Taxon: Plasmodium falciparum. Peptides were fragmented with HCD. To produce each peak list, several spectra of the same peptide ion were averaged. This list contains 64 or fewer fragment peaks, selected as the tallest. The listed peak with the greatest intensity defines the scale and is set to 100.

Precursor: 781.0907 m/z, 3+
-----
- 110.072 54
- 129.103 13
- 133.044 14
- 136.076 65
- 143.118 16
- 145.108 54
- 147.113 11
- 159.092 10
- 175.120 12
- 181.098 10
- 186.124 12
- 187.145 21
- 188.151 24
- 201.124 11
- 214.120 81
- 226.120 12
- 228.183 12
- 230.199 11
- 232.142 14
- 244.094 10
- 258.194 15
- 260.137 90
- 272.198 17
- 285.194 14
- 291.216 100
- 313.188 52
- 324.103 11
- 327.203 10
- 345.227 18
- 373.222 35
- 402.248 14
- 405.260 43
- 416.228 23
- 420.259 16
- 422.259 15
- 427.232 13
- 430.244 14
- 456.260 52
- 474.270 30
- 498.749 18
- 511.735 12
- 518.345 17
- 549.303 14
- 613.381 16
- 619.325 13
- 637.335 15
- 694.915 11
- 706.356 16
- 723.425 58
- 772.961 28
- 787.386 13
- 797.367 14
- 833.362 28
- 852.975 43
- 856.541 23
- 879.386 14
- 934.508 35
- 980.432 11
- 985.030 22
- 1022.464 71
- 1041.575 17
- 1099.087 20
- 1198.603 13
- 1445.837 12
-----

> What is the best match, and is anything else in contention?
[+144.1021]-DLTYC[+57.0215]VGYGGVRPQLINK[+144.1021]
Estimated confidence: confident

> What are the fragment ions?
291.22: y1 +K[+144.1021]
405.26: y2 +N
518.35: y3 +I
856.54: y6 +PQL
613.38: y10 2+
694.92: y11 2+ +Y
1445.84: y12 +G
723.43: y12 2+
772.96: y13 2+ +V
852.98: y14 2+ +C[+57.0215]
934.51: y15 2+ +Y
985.03: y16 2+ +T
1041.58: y17 2+ +L
260.14: b1 +[+144.1021]-D
373.22: b2 +L
474.27: b3 +T
637.34: b4 +Y
797.37: b5 +C[+57.0215]
420.26: y6-NH3 2+
456.26: b3-H2O
619.33: b4-H2O
232.14: a1
345.23: a2
214.12: int(GGV)
226.12: int(PQ)
324.10: int(YC[+57.0215])
133.04: Imm-C(cam)
136.08: Imm-Y
145.11: cleaved tag

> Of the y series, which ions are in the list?
y1, y2, y3, y6, y10, y11, y12, y13, y14, y15, y16 and y17.